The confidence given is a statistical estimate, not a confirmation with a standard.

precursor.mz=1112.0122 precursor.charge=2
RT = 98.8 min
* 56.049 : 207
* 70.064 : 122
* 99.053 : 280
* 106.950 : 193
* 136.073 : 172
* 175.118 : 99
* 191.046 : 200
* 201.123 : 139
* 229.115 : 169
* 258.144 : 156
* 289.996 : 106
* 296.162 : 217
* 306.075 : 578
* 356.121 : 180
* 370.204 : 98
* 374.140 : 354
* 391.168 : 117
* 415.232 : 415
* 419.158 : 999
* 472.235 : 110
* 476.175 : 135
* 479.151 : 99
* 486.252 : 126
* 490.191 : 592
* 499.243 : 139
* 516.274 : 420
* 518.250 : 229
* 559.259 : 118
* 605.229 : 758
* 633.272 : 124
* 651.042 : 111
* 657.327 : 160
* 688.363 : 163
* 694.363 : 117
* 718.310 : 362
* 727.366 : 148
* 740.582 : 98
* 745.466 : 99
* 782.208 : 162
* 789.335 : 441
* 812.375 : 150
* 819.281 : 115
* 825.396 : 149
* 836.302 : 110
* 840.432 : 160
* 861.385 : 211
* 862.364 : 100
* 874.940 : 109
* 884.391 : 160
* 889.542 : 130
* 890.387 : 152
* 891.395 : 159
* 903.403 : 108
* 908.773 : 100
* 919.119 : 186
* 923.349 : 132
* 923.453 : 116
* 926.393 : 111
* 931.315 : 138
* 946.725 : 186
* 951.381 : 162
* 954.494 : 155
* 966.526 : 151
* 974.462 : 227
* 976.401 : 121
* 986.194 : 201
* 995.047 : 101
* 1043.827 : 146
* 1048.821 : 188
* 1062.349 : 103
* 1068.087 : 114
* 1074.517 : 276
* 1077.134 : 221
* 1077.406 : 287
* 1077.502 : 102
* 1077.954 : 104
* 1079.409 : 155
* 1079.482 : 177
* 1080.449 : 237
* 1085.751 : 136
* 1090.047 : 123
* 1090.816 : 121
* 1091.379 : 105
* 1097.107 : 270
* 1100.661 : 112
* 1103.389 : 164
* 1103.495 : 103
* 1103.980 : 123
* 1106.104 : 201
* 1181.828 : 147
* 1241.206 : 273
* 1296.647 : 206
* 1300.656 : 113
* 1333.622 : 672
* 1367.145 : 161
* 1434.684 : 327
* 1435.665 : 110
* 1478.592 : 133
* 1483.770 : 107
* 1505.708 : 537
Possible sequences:
- (carb)-M(ox)DIADIATPDFIEVDVDER, high
Chemical formula: C94H147N23O37S
Mass error: +2.2 ppm
Matched intensity: 35%
Measured neutral mass: 2222.010 Da
Order not fixed by the main ion series: P9-F11, E13-V14, V16-E18
Identified fragments: b3 (419.16), b5 (605.23), y11 (1333.62), b4 (490.19), b2 (306.08), y13 (1505.71), b7 (789.34), b6 (718.31), y12 (1434.68), y4 (518.25), y8 (974.46), y7 (861.39), b1 (191.05), b8 M+1 (891.40), b8 (890.39), y5 (633.27), Imm-P (70.06), a3 (391.17), precursor-17^2+ (1103.50), y1 (175.12)

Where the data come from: Taxonomy: Haloferax mediterranei ATCC 33500. Recorded for this sample: strain: R-4 (ATCC 33500); material: membrane fraction (detergent micelles); genotype: wild type; treatment: anaerobic with 50 mM nitrate (denitrifying); time: 6 days anaerobic incubation; medium: 20% salt water with 0.5% yeast extract; extract: Triton X-100 solubilised membrane proteins; method: reversed-phase peptide LC, positive ESI QTOF, Auto MS/MS. Digest: trypsin. Peptides were fragmented with CID.